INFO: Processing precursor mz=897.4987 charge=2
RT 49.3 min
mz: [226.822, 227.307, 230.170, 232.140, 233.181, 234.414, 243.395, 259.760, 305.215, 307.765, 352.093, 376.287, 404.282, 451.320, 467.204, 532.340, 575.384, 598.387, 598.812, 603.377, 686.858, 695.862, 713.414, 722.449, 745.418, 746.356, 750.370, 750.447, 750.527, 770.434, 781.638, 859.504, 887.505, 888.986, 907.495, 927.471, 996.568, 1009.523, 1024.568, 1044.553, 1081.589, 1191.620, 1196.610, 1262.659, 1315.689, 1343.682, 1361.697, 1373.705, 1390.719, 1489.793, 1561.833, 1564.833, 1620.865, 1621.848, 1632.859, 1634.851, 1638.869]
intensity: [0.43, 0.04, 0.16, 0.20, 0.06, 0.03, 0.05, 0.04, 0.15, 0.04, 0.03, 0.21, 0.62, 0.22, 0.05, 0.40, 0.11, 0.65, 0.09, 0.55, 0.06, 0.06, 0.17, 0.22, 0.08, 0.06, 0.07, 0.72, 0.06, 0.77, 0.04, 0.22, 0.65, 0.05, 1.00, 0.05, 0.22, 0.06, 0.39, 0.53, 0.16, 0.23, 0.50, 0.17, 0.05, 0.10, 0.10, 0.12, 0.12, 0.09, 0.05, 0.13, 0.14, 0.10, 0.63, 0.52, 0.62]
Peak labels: y1 451.320, y2 598.387, y3 713.414, y4 770.434, y5 907.495, y6 1044.553, y7 1191.620, y8 1262.659, y9 1390.719, y9²⁺ 695.862, b1 404.282, b2 532.340, b3 603.377, b4 750.447, b5 887.505, b6 1024.568, b7 1081.589, b8 1196.610, b8²⁺ 598.812, b9 1343.682, y9-H2O²⁺ 686.858, a1 376.287, a3 575.384, a4 722.449, a5 859.504, a6 996.568, a9 1315.689, prec-NH3²⁺ 888.986, whole tag 305.215
Top candidate: [TMTpro]-VQAFHHGDFK[TMTpro] - 0.99
Modified residues: a TMTpro tag on the N-terminus and a TMTpro tag on K10; Elemental formula: C71[13C]14H126N18[15N]4O20; Calculated monoisotopic mass: 1792.9870 Da; Mass error: -2.3 ppm; Bond coverage: 9 of 9; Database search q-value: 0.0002; Protein match: Alkyl hydroperoxide reductase C (ahpC, Q6MK92); Protein's organism: Bdellovibrio bacteriovorus; Order not fixed by the main ion series: none

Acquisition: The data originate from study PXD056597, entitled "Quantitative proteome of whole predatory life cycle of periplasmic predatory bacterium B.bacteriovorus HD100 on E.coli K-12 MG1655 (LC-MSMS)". Taxonomy: Bdellovibrio bacteriovorus HD100. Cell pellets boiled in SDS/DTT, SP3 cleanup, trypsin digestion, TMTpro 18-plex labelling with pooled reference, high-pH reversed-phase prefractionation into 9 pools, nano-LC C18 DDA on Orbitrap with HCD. Sample details: strain: HD100 and K-12 MG1655; material: cell pellet; genotype: wild type; medium: Ca/HEPES buffer. Digestion enzyme: trypsin. Source instrument: Orbitrap Fusion Lumos.